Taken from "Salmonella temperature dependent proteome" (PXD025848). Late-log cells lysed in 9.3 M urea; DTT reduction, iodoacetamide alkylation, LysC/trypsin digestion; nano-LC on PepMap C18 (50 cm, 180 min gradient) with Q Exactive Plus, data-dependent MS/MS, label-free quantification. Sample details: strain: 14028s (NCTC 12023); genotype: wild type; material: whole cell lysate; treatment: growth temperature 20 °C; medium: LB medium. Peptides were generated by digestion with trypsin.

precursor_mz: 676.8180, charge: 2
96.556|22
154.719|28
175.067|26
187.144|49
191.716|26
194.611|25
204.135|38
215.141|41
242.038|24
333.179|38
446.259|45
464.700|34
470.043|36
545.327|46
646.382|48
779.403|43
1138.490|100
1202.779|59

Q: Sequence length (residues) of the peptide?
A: 12 amino acid residues.

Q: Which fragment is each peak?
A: {"204.135": "y(2) +GK", "333.179": "y(3) +E", "446.259": "y(4) +I", "545.327": "y(5) +V", "646.382": "y(6) +T", "1138.490": "y(10)", "215.141": "b(2) +LT", "187.144": "a(2)"}

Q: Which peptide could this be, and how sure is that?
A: LTDDDM[+15.9949]TVIEGK (0.99)

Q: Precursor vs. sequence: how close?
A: The theoretical m/z is 676.8161, which gives an error of +2.8 ppm.

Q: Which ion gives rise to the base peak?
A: The peak at m/z 1138.490 is the ion y(10), which here means the last 10 residues (DDDMTVIEGK), charge 1+.

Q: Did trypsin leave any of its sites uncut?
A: None were missed.